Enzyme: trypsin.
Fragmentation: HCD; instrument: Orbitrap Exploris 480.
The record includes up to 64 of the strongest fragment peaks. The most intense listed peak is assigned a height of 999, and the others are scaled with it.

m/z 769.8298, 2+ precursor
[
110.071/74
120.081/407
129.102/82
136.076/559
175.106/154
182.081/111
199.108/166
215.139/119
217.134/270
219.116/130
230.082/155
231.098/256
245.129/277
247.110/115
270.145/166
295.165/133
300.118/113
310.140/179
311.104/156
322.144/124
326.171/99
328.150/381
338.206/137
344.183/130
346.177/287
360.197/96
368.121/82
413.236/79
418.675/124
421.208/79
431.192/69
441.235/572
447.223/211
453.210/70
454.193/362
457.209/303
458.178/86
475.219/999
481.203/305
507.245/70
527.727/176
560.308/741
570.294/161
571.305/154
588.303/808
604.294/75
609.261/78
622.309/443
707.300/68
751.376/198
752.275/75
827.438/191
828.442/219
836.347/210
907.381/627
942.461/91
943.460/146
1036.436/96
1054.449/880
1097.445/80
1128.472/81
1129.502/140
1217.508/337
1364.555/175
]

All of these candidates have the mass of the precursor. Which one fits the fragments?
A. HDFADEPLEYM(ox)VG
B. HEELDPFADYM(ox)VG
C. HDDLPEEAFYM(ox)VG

C, sequence HDDLPEEAFYM(ox)VG.

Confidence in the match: very strong, 99%
Peak labels:
mz,ion
110.071,immonium H
120.081,immonium F
136.076,immonium Y
175.106,y2
322.144,y3
326.171,internal DLP
368.121,b3
418.675,b7++
421.208,y4-CH4SO
453.210,a4
454.193,b8++
458.178,internal FYM(ox)
481.203,b4
527.727,b9++
609.261,b10++
707.300,b6
836.347,b7
907.381,b8
1036.436,b9-H2O
1054.449,b9
1217.508,b10
1364.555,b11